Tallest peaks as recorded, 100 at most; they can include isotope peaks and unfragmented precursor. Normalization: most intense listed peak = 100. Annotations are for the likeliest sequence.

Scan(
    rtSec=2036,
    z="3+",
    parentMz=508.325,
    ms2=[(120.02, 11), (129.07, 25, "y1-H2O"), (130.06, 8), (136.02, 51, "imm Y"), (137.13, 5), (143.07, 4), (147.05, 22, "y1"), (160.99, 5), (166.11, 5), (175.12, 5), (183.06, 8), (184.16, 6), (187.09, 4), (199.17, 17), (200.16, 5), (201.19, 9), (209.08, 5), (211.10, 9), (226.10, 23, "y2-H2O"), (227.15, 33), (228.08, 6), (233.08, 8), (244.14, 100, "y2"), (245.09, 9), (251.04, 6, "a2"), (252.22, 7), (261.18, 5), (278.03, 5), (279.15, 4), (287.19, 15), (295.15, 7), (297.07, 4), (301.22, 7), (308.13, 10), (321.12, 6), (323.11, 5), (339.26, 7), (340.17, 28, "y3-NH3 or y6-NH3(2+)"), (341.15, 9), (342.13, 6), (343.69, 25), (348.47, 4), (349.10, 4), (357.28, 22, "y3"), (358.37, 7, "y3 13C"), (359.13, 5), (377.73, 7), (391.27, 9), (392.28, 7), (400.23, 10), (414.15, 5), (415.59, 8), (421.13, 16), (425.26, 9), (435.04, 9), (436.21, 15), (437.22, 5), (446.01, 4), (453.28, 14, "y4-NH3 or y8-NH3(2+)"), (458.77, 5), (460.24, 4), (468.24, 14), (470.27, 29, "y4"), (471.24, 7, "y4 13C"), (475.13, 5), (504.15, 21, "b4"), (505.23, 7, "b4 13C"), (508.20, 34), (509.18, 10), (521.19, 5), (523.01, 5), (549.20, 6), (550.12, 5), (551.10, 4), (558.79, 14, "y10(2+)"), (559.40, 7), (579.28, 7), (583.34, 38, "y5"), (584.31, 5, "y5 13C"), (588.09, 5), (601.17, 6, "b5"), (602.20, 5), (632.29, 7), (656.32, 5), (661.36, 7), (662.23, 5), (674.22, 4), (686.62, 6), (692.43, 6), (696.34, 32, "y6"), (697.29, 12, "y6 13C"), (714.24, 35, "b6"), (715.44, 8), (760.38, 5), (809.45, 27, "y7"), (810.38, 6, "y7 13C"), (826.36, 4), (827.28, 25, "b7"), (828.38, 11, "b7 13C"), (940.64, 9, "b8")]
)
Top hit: YDKPPLLLLLLPK (prob. 99%)
Calculated monoisotopic mass: 1521.9534 Da
Bond coverage: 10 of 12
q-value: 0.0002
Taxon: Drosophila melanogaster

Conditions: Organisms in this study: Drosophila melanogaster and Homo sapiens. Experimental condition: strain: S2. Proteins were subjected to digestion with trypsin. Acquired on Orbitrap Fusion. Fragments were measured at unit resolution, so match them within 0.5 m/z.